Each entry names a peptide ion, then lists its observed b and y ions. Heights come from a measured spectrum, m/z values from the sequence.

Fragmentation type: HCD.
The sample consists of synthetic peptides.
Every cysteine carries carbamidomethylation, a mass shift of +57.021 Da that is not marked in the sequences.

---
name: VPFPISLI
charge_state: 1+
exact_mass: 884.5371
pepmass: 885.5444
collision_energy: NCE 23
peak_list:
  197.128: 40  # b2
  344.197: 35  # b3
  441.250: 40  # b4
  542.355: 1000  # y5
  554.334: 257  # b5
  641.366: 208  # b6
  689.423: 216  # y6
  754.450: 497  # b7
  786.476: 183  # y7

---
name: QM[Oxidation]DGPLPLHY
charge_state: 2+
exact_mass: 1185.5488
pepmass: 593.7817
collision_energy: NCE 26
peak_list:
  182.081: 14  # y1
  276.101: 66  # b2
  319.140: 266  # y2
  370.211: 45  # y6^2
  391.128: 17  # b3
  398.721: 15  # y7^2
  432.224: 31  # y3
  448.150: 13  # b4
  456.235: 9  # y8^2
  503.245: 108  # b9^2
  529.277: 1000  # y4
  529.752: 17  # y9^2
  545.202: 3  # b5
  642.361: 37  # y5
  658.286: 62  # b6
  739.414: 144  # y6
  755.339: 3  # b7
  796.435: 128  # y7
  868.423: 46  # b8
  911.462: 187  # y8
  1005.482: 3  # b9
  1058.498: 16  # y9

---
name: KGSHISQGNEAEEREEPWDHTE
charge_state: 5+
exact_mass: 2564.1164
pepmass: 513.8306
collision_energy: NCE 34
peak_list:
  148.060: 191  # y1
  186.124: 12  # b2
  205.611: 35  # b4^2
  249.108: 257  # y2
  262.153: 51  # b5^2
  273.156: 27  # b3
  303.823: 23  # b9^3
  305.669: 176  # b6^2
  346.837: 98  # b10^3
  369.698: 281  # b7^2
  386.167: 342  # y3
  392.667: 270  # y6^2
  398.209: 541  # b8^2
  400.176: 19  # y9^3
  410.215: 392  # b4
  455.230: 1000  # b9^2
  501.194: 448  # y4
  519.752: 723  # b10^2
  523.299: 319  # b5
  551.592: 35  # b15^3
  555.270: 65  # b11^2
  599.760: 41  # y9^2
  664.281: 250  # y10^2
  687.273: 186  # y5
  728.802: 500  # y11^2
  764.321: 210  # y12^2
  784.326: 167  # y6
  795.411: 91  # b8
  828.842: 37  # y13^2
  909.454: 69  # b9

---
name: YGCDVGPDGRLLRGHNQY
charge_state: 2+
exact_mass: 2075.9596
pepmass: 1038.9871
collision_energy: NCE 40
peak_list:
  221.092: 200  # b2
  381.123: 303  # b3
  496.150: 575  # b4
  561.242: 99  # y4
  607.331: 1000  # y10^2
  618.263: 143  # y5
  713.371: 113  # y12^2
  741.882: 166  # y13^2
  774.364: 178  # y6
  791.416: 755  # y14^2
  887.448: 140  # y7
  948.450: 73  # b17^2
  957.455: 406  # y17^2
  1000.532: 189  # y8
  1077.442: 88  # b10
  1213.655: 172  # y10

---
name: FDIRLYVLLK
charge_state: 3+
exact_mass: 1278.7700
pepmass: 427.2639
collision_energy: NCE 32
peak_list:
  147.113: 993  # y1
  260.197: 686  # y2
  263.103: 120  # b2
  266.648: 68  # b4^2
  373.281: 261  # y3
  452.803: 68  # y7^2
  472.349: 77  # y4
  509.345: 1000  # y8^2
  532.288: 103  # b4
  566.858: 770  # y9^2
  808.435: 140  # b6
  907.504: 137  # b7
  1020.588: 50  # b8

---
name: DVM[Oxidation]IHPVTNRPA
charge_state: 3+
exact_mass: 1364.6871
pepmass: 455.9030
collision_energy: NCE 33
peak_list:
  187.108: 1000  # y2
  215.103: 80  # b2
  279.653: 2  # y5^2
  306.644: 1  # b5^2
  329.188: 2  # y6^2
  343.209: 12  # y3
  355.171: 10  # b6^2
  362.138: 36  # b3
  377.714: 123  # y7^2
  446.243: 174  # y8^2
  457.252: 30  # y4
  475.222: 3  # b4
  502.785: 11  # y9^2
  558.299: 134  # y5
  576.303: 168  # y10^2
  612.281: 3  # b5
  625.837: 7  # y11^2
  657.368: 38  # y6
  754.421: 386  # y7
  891.480: 30  # y8
  1004.564: 2  # y9